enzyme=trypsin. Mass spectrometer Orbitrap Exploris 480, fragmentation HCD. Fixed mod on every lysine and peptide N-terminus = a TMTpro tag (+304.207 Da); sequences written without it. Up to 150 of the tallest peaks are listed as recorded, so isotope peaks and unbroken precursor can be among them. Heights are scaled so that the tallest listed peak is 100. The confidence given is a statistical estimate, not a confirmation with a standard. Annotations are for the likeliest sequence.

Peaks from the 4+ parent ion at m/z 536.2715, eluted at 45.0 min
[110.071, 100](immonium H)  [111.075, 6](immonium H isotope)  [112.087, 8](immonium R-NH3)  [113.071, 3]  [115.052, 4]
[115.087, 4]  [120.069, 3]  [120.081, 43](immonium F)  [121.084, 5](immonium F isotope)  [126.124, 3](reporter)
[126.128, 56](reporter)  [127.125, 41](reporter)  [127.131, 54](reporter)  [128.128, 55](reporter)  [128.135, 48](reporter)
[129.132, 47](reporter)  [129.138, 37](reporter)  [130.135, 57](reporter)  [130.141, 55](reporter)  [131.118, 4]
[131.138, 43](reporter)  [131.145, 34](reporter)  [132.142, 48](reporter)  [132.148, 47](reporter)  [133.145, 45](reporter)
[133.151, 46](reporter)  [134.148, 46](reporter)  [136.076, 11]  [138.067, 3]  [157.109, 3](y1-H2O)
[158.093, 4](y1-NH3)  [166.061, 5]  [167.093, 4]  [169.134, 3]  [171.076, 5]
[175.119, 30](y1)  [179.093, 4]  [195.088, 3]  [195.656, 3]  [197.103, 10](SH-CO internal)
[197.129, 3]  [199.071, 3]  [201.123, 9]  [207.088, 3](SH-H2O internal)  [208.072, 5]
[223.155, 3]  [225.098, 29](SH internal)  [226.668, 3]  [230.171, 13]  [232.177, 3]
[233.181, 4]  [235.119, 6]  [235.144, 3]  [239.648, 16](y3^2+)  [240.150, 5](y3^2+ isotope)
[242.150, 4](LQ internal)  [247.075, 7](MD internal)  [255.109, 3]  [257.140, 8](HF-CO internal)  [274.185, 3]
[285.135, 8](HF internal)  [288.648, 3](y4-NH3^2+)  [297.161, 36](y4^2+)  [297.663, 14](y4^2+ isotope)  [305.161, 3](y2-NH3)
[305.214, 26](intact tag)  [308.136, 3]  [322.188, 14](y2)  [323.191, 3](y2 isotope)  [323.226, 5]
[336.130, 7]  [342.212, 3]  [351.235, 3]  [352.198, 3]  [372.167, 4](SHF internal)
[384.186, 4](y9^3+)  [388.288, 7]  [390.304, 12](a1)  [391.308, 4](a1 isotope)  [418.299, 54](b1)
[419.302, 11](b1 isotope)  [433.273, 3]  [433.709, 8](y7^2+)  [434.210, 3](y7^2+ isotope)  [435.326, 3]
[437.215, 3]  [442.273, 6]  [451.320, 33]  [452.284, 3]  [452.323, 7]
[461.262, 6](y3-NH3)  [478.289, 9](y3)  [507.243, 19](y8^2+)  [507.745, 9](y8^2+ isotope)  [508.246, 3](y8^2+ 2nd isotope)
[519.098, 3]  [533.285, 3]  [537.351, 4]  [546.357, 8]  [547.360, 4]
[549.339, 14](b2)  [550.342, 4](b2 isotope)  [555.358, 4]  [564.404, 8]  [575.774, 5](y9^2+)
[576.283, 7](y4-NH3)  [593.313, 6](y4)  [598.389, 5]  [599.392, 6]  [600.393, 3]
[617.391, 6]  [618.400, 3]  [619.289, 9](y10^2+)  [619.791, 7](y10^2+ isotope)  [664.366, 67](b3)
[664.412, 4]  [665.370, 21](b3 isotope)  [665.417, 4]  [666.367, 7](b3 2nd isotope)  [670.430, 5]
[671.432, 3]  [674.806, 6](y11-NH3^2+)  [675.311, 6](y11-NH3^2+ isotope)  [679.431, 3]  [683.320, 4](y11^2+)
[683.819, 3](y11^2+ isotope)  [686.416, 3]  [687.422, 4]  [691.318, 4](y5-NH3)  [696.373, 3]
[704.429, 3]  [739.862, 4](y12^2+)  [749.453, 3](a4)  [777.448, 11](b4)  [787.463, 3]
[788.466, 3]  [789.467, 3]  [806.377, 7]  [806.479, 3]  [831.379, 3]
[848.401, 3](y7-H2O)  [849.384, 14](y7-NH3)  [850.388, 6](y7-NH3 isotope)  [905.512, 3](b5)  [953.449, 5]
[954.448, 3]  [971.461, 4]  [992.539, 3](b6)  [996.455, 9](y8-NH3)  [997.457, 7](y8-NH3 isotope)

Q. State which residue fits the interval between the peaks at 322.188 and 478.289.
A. Spacing 156.101 -> arginine (R), residue mass 156.101.

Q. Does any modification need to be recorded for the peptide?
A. None to report.

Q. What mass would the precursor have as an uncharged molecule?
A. By the relation M = (m/z − 1.00728) × 4, M is 2141.057 Da.

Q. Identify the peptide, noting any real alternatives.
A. LMDLQSHFGTDDRFR
Assignment confidence: firm

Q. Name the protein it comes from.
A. Nucleolar protein 8 (NOL8, Q76FK4), residues 866 to 880.